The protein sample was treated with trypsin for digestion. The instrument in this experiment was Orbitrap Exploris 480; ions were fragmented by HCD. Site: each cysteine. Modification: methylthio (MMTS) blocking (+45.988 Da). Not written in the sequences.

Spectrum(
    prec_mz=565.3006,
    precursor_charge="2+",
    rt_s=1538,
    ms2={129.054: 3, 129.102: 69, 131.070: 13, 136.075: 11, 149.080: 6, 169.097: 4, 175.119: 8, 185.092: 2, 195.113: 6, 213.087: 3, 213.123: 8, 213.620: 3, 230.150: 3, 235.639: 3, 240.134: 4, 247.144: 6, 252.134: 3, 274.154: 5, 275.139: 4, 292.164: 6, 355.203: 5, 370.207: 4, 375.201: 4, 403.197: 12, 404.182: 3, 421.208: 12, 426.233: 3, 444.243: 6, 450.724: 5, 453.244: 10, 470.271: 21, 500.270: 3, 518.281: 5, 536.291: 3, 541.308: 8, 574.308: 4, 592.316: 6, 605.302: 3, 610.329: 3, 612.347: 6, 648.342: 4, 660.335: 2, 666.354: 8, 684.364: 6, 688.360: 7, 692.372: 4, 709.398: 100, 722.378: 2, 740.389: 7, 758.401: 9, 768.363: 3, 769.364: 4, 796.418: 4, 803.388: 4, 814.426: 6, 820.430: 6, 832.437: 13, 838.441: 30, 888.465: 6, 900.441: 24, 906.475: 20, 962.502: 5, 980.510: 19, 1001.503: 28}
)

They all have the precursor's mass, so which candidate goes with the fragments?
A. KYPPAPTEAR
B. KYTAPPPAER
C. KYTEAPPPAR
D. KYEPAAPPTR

Selected: D, KYEPAAPPTR.

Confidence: almost certain, 99%
Peak assignments: y7 at 709.398; y8 at 838.441; y9 at 1001.503; y4 at 470.271; b3-H2O at 403.197; b3 at 421.208; imm(Y) at 136.075; y4-NH3 at 453.244; y1 at 175.119; y5 at 541.308; int. PP at 195.113; b2 at 292.164; y6 at 612.347; y8-H2O at 820.430; y7 2+ at 355.203; b2-H2O at 274.154; b2-NH3 at 275.139; y7-NH3 at 692.372; int. PAA at 240.134; int. PA at 169.097; b3-NH3 at 404.182; b6 at 660.335